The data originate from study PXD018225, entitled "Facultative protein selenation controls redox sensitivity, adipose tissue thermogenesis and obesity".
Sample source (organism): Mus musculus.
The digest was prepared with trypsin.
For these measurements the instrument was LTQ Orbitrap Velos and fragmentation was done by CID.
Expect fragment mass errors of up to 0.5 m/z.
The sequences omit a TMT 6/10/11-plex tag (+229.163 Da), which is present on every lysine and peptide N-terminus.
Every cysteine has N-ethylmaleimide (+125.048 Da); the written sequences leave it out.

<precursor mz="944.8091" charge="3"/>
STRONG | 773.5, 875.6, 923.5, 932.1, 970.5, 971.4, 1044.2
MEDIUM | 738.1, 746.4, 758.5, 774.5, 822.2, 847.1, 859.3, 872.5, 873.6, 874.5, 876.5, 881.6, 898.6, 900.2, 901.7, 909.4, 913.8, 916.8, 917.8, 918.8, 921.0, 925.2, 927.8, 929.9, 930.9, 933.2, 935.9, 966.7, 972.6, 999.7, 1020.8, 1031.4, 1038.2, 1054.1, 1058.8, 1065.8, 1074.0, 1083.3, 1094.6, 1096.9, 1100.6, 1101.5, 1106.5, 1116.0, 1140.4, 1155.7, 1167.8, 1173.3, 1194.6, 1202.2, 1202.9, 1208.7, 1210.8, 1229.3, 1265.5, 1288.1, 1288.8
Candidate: GMQVINPM(+15.99)GWDAFGLPAENAAIER - 55% / GM(+15.99)QVINPMGWDAFGLPAENAAIER - 30%
Organism: Mus musculus
Observed mass: 2831.405 Da
Peak identities under the best match:
* 758.5 = b5
* 773.5 = b12^2+
* 847.1 = b13^2+
* 872.5 = b6
* 875.6 = b14^2+
* 932.1 = b15^2+
* 970.5 = y9
* 971.4 = y9 M+1
* 1038.2 = y19^2+
* 1094.6 = y20^2+
* 1140.4 = y11